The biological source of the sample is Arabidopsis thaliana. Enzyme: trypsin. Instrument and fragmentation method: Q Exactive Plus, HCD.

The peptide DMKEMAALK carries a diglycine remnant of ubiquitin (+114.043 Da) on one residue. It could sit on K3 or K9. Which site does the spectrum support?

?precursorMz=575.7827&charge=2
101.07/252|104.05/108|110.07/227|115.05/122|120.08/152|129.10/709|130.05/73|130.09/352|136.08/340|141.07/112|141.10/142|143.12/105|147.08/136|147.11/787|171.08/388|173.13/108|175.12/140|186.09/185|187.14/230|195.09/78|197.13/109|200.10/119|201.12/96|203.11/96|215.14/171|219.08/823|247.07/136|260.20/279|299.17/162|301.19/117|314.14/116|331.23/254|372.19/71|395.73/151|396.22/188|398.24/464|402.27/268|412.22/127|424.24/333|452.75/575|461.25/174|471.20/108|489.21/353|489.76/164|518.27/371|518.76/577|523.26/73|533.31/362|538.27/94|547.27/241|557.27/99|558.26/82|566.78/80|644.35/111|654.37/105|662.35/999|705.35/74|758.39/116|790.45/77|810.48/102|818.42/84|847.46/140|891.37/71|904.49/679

Answer: K3 (DMK[+114.0429]EMAALK). What is seen for y1 at 147.11, y5 at 533.31 and y6 at 662.35 fits K3 and does not fit K9.

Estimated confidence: secure
What each peak is: 104.05 Imm-M, 129.10 y1-H2O, 130.09 y1-NH3, 147.11 y1, 219.08 a2, 247.07 b2, 260.20 y2, 331.23 y3, 372.19 int(K[+114.0429]E), 402.27 y4, 452.75 y7++, 471.20 b3-H2O, 489.21 b3, 518.27 y8++, 533.31 y5, 566.78 prec-H2O++, 644.35 y6-H2O, 662.35 y6, 891.37 b7, 904.49 y7